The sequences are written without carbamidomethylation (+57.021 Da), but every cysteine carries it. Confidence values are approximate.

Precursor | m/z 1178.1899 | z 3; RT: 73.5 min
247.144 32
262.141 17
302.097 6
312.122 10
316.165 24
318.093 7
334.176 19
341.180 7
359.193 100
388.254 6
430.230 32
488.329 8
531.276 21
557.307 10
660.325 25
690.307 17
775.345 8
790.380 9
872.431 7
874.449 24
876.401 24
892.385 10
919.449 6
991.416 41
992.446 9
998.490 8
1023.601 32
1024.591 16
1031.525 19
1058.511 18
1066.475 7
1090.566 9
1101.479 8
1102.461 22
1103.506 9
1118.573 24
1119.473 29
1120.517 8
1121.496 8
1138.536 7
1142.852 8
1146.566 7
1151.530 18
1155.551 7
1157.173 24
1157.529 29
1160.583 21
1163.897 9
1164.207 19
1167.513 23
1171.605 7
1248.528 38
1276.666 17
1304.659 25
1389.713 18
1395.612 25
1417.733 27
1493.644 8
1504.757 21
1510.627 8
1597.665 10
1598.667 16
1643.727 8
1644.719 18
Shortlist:
1) FVSVNGNRPFWLSGGSDDSDFEQDTDETAPDK (very strong)
Modifications: none | Elemental formula: C152H218N40O58 | Monoisotopic mass: 3531.5339 Da | Mass error: +4.0 ppm | Explained intensity: 60% | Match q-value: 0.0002 | Source protein: Transglutaminase-like domain-containing protein (DPMN_169876, A0A9D4DXB5) | Position in protein: 37-68 | Residues the ladder does not order: F1-V2, V4-N5, G6-R8, P9-F10, G14-D18, D31-K32
Peak assignments:
247.144: b2
262.141: y2
316.165: b3-18
318.093: int(SDD)
334.176: b3
341.180: y3-18
359.193: y3
430.230: y4
531.276: y5
660.325: y6
775.345: y7
874.449: b8
876.401: y8
991.416: y9
1101.479: y10-18
1102.461: y10-17
1118.573: b10
1119.473: y10
1248.528: y11
1276.666: a11
1304.659: b11
1395.612: y12
1417.733: b12
1493.644: y27^2
1504.757: b13
1510.627: y13
1597.665: y14
1598.667: y14+i
1643.727: y30^2

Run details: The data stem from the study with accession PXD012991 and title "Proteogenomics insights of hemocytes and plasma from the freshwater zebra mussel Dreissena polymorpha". Organism of origin: Dreissena polymorpha. Protease used: trypsin. Mass spectrometer: Q Exactive.